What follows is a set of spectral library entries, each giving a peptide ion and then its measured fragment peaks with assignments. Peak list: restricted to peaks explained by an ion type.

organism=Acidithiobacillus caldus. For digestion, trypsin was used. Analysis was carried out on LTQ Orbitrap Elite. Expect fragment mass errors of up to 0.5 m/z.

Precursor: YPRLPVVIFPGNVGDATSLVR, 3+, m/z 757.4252
BEGIN PEAKS
mz:399.29 ab:34 = b3-H2O
mz:413.25 ab:33 = b7++
mz:469.79 ab:149 = b8++
mz:474.27 ab:38 = y4
mz:543.34 ab:252 = b9++
mz:593.29 ab:1000 = y12++
mz:646.40 ab:78 = y6
mz:666.87 ab:376 = y13++
mz:726.94 ab:588 = b13++
mz:804.03 ab:40 = b15-H2O++
mz:812.93 ab:43 = b15++
mz:818.46 ab:709 = y8
mz:819.51 ab:251 = y8 iso1
mz:825.55 ab:250 = b7
mz:826.51 ab:92 = b7 iso1
mz:848.46 ab:82 = b16++
mz:899.00 ab:80 = b17++
mz:917.54 ab:119 = y9
mz:938.60 ab:304 = b8
mz:939.64 ab:161 = b8 iso1
mz:1031.60 ab:80 = y10
mz:1085.67 ab:378 = b9
mz:1086.64 ab:259 = b9 iso1
mz:1168.59 ab:46 = y12-NH3
mz:1185.63 ab:531 = y12
mz:1186.61 ab:399 = y12 iso1
mz:1332.56 ab:41 = y13
END PEAKS
Reliability: confident, 99%

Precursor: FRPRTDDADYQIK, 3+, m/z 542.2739
BEGIN PEAKS
mz:201.19 ab:21 = b3++
mz:242.14 ab:32 = y2-H2O
mz:260.19 ab:81 = y2
mz:287.12 ab:73 = b2-NH3
mz:304.19 ab:42 = b2
mz:387.19 ab:657 = b6++
mz:444.76 ab:774 = b7++
mz:480.29 ab:145 = b8++
mz:533.34 ab:173 = y4-H2O
mz:551.38 ab:302 = y4
mz:552.36 ab:128 = y4 iso1
mz:619.38 ab:250 = b10++
mz:683.40 ab:1000 = b11++
mz:737.46 ab:164 = y6
mz:834.52 ab:57 = y7-H2O
mz:835.46 ab:65 = y7-NH3
mz:852.47 ab:142 = y7
mz:853.53 ab:90 = y7 iso1
mz:871.46 ab:28 = b7-NH3
mz:888.56 ab:28 = b7
END PEAKS
Reliability: confident, 99%

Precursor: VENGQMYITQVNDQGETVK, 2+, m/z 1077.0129
BEGIN PEAKS
mz:528.35 ab:24 = b5
mz:533.30 ab:71 = y5
mz:642.36 ab:41 = b6-NH3
mz:644.41 ab:40 = y6-NH3
mz:659.41 ab:28 = b6
mz:661.46 ab:73 = y6
mz:776.46 ab:132 = y7
mz:805.42 ab:95 = b7-NH3
mz:822.53 ab:56 = b7
mz:873.50 ab:36 = y8-NH3
mz:890.50 ab:583 = y8
mz:891.49 ab:79 = y8 iso1
mz:917.52 ab:101 = b8-H2O
mz:918.48 ab:172 = b8-NH3
mz:935.52 ab:112 = b8
mz:936.48 ab:46 = b8 iso1
mz:963.05 ab:106 = y17++
mz:989.55 ab:393 = y9
mz:990.59 ab:131 = y9 iso1
mz:1036.57 ab:74 = b9
mz:1117.64 ab:175 = y10
mz:1146.62 ab:64 = b10-H2O
mz:1147.63 ab:65 = b10-NH3
mz:1164.62 ab:79 = b10
mz:1200.72 ab:32 = y11-H2O
mz:1201.64 ab:44 = y11-NH3
mz:1218.69 ab:1000 = y11
mz:1219.69 ab:186 = y11 iso1
mz:1245.72 ab:49 = b11-H2O
mz:1263.67 ab:181 = b11
mz:1313.72 ab:11 = y12-H2O
mz:1331.73 ab:447 = y12
mz:1332.82 ab:101 = y12 iso1
mz:1476.76 ab:25 = y13-H2O
mz:1492.75 ab:26 = b13
mz:1494.82 ab:204 = y13
mz:1620.70 ab:28 = b14
mz:1621.71 ab:13 = b14 iso1
mz:1625.88 ab:92 = y14
mz:1989.89 ab:27 = b18-NH3
END PEAKS
Reliability: confident, 99%

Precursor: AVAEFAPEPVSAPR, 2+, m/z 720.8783
BEGIN PEAKS
mz:272.18 ab:22 = y2
mz:371.25 ab:31 = b4
mz:430.31 ab:59 = y4
mz:462.27 ab:146 = y9++
mz:490.31 ab:85 = a5
mz:500.31 ab:62 = b5-H2O
mz:518.34 ab:67 = b5
mz:561.35 ab:69 = a6
mz:571.40 ab:47 = b6-H2O
mz:589.39 ab:406 = b6
mz:590.33 ab:41 = b6 iso1
mz:626.46 ab:63 = y6
mz:635.95 ab:52 = y12++
mz:711.93 ab:41 = parent-H2O++
mz:755.46 ab:22 = y7
mz:815.49 ab:56 = b8
mz:816.55 ab:24 = b8 iso1
mz:834.53 ab:19 = y8-H2O
mz:852.54 ab:1000 = y8
mz:853.56 ab:197 = y8 iso1
mz:884.58 ab:24 = a9
mz:923.59 ab:350 = y9
mz:924.58 ab:80 = y9 iso1
mz:1011.63 ab:59 = b10
mz:1012.65 ab:11 = b10 iso1
mz:1070.67 ab:127 = y10
mz:1071.62 ab:27 = y10 iso1
END PEAKS
Reliability: confident, 99%